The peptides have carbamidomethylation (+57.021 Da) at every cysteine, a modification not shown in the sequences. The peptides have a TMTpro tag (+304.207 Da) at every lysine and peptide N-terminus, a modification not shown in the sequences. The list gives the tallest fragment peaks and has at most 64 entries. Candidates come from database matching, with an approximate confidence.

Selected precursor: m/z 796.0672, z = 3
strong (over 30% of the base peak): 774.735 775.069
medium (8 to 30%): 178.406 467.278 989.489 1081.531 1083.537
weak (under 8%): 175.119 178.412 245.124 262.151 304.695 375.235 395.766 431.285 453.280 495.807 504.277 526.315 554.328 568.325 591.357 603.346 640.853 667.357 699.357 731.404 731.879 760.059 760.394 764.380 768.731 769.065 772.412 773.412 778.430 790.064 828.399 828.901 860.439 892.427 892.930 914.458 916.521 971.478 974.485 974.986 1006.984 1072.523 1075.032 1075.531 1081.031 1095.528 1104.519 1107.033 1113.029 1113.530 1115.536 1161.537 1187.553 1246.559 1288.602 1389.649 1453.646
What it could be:
* FRPIDTTM[Oxidation]DEEQVELSR (prob. 99%)
PTMs: oxidation on M8 | Chemical formula: C95[13C]7H165N25[15N]2O36S | Calculated monoisotopic mass: 2385.1807 Da | Precursor error: -0.4 ppm | Bond coverage: 12 of 16 | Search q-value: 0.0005 | Protein: Calcineurin B homologous protein 3 (TESC, Q96BS2) | Residues: 95-111 | Termini: one end was not made by the enzyme | Order taken from the database: F1-R2, P3-D5
Fragment annotation:
y1 175.119
y2-NH3 245.124
y2 262.151
b2++ 304.695
y3 375.235
b5++ 467.278
y4 504.277
b7++ 568.325
b2-NH3 591.357
y5 603.346
b9++ 699.357
y6 731.404
parent-CH4SO+++ 774.735
parent-H2O+++ 790.064
b11++ 828.399
b11++ isotope 828.901
y7 860.439
b12++ 892.427
b12++ isotope 892.930
b5-NH3 916.521
y8-H2O 971.478
y8 989.489
y9 1104.519
y10-CH4SO 1187.553
y11-CH4SO 1288.602
y12-CH4SO 1389.649
y12 1453.646

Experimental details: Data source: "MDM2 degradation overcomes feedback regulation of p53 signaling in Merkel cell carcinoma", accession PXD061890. The sample was taken from Homo sapiens. The digestion used trypsin. Fragmentation: HCD; instrument: Orbitrap Fusion Lumos.